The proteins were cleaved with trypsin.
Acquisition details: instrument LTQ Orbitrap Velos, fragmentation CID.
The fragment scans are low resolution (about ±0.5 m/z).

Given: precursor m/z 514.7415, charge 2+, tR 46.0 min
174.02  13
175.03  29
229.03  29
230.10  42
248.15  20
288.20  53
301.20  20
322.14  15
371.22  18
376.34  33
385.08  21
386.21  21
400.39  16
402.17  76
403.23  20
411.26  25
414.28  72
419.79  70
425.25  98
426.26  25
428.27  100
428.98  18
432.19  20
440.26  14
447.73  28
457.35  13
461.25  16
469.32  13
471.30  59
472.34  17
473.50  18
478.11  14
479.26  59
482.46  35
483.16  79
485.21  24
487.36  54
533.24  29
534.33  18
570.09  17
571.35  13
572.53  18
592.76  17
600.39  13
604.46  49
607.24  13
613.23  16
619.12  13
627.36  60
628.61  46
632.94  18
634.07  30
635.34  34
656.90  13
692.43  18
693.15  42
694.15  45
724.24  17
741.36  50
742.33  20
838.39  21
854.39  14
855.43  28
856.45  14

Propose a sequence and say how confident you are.
[+42.0106]-MNNMAHLR
Assignment confidence: 99%
Other contenders: n/a

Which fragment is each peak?
175.03 y1
288.20 y2
425.25 y3
627.36 y5
741.36 y6
855.43 y7
428.27 y7²⁺
174.02 b1
402.17 b3
533.24 b4
854.39 b7
838.39 y7-NH3
385.08 b3-NH3
724.24 b6-NH3
371.22 y6²⁺ or b6²⁺
403.23 b3 13C
426.26 y3 13C
742.33 y6 13C
856.45 y7 13C

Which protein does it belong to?
RRM domain-containing protein (PCAL00307_LOCUS7203, A0A7S3ZS12), residues 1 to 8.